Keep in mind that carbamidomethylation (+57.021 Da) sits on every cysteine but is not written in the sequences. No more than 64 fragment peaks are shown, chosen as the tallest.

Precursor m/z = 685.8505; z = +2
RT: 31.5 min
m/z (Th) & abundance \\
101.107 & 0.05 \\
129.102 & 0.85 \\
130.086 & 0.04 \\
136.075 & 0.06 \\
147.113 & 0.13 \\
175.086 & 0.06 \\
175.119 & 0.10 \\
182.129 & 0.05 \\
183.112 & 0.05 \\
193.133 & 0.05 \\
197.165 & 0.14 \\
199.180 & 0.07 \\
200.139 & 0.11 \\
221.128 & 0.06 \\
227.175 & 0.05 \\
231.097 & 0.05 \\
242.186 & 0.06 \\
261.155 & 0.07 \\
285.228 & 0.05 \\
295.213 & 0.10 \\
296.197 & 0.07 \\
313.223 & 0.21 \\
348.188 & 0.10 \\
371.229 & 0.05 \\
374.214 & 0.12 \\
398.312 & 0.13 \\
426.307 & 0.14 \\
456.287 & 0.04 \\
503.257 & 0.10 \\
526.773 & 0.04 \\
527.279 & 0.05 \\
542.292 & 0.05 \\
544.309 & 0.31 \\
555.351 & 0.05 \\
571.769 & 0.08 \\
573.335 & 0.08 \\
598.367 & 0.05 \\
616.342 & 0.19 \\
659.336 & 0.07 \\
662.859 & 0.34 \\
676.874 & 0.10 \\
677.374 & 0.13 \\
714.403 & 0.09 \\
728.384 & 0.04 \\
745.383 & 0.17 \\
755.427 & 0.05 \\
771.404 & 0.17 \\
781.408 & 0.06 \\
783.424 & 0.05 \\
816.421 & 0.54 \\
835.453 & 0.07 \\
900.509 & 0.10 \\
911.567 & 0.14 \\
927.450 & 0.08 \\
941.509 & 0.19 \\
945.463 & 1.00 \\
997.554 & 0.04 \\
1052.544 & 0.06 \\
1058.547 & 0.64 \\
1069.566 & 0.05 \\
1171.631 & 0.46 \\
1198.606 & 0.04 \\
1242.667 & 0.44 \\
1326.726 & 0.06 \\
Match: ATEQGISFDKFK, 90%
Modified residues: none
Precursor error: -1.0 ppm
Share of listed intensity explained: 18%
Cleavages seen: 5 of 11
Order taken from the database: A1-T2, G5-I6, S7-F11
Fragment ions: imm. K = 101.107; y_1-H2O+ = 129.102; y_1-NH3+ = 130.086; y_1+ = 147.113; y_9-NH3++ = 526.773; y_9-NH3++ isotope = 527.279; y_6+ = 771.404; y_8+ = 941.509; y_9-NH3+ = 1052.544; y_9+ = 1069.566; y_10+ = 1198.606

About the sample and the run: Sample origin: Prevotella intermedia ATCC 25611 = DSM 20706. Sample conditions: strain: ATCC 25611. Protease for the digest: trypsin. Measurements were performed with Orbitrap Fusion Lumos as the instrument.